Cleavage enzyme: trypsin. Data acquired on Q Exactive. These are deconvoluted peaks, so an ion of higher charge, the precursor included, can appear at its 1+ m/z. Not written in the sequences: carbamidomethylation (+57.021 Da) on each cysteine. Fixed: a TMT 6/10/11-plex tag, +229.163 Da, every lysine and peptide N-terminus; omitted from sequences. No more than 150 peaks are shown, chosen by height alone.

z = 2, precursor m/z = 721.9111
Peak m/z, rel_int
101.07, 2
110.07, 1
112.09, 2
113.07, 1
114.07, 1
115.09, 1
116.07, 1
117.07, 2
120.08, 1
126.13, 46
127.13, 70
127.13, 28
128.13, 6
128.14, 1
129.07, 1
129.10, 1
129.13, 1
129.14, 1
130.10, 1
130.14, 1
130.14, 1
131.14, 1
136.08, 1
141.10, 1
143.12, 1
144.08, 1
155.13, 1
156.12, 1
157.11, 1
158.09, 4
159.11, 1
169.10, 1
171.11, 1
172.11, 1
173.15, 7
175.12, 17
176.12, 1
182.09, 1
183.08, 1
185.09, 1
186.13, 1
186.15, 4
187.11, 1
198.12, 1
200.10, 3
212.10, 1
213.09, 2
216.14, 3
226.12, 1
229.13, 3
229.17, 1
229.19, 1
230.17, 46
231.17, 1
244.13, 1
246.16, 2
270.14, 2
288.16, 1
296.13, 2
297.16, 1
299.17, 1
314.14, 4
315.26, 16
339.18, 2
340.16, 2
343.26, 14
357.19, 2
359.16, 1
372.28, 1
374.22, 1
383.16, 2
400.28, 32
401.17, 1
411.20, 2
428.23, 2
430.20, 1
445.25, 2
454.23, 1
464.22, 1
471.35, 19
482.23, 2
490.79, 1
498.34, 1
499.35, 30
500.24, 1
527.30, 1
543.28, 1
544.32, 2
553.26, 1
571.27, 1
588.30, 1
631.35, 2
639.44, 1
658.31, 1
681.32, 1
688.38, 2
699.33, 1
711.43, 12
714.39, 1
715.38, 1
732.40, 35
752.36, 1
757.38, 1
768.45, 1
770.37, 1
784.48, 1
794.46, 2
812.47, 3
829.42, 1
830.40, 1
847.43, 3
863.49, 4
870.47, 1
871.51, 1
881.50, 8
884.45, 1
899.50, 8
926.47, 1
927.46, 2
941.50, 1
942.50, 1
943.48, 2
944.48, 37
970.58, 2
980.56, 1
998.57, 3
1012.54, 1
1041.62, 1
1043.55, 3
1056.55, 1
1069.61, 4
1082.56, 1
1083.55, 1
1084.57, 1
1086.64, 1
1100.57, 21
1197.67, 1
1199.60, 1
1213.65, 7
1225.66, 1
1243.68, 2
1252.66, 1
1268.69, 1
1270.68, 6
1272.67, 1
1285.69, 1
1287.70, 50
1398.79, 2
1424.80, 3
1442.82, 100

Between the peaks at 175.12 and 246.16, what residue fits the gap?
The spacing comes out at 71.04. That corresponds to alanine (A), residue mass 71.04.

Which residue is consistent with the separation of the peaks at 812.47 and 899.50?
The step is 87.03; serine (S) has residue mass 87.03 and matches it.

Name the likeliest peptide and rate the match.
* IGVPDTSVAQAR [confident]

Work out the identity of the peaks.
{"175.12": "y1", "246.16": "y2", "374.22": "y3", "445.25": "y4", "544.32": "y5", "631.35": "y6", "732.40": "y7", "847.43": "y8", "944.48": "y9", "1043.55": "y10", "1100.57": "y11", "343.26": "b1", "400.28": "b2", "499.35": "b3", "711.43": "b5", "812.47": "b6", "899.50": "b7", "998.57": "b8", "1069.61": "b9", "1197.67": "b10", "157.11": "y1-H2O", "158.09": "y1-NH3", "229.13": "y2-NH3", "357.19": "y3-NH3", "428.23": "y4-NH3", "527.30": "y5-NH3", "714.39": "y7-H2O", "715.38": "y7-NH3", "829.42": "y8-H2O", "830.40": "y8-NH3", "926.47": "y9-H2O", "927.46": "y9-NH3", "1082.56": "y11-H2O", "1083.55": "y11-NH3", "794.46": "b6-H2O", "881.50": "b7-H2O", "980.56": "b8-H2O", "315.26": "a1", "372.28": "a2", "471.35": "a3", "784.48": "a6", "871.51": "a7", "970.58": "a8", "1041.62": "a9", "1442.82": "prec", "143.12": "int. VA-CO", "159.11": "int. SV-CO", "169.10": "int. SV-H2O", "171.11": "int. VA", "172.11": "int. AQ-CO", "185.09": "int. PD-CO", "187.11": "int. SV", "200.10": "int. AQ", "213.09": "int. PD", "288.16": "int. TSV", "296.13": "int. PDT-H2O", "299.17": "int. VAQ", "314.14": "int. PDT", "401.17": "int. PDTS", "500.24": "int. PDTSV", "571.27": "int. PDTSVA", "101.07": "Imm-Q", "112.09": "Imm-R-NH3", "230.17": "tag ion", "126.13": "reporter", "127.13": "reporter", "127.13": "reporter", "128.13": "reporter", "128.14": "reporter", "129.13": "reporter", "129.14": "reporter", "130.14": "reporter", "130.14": "reporter", "131.14": "reporter", "176.12": "y1+i", "231.17": "tag ion+i"}

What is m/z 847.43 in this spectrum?
m/z 847.43 is labelled y8, which refers to the last 8 residues (DTSVAQAR), charge 1+.

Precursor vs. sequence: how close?
Calculation gives m/z 721.9119, hence an error of -1.1 ppm.

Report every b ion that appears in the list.
b1, b2, b3, b5, b6, b7, b8, b9 and b10.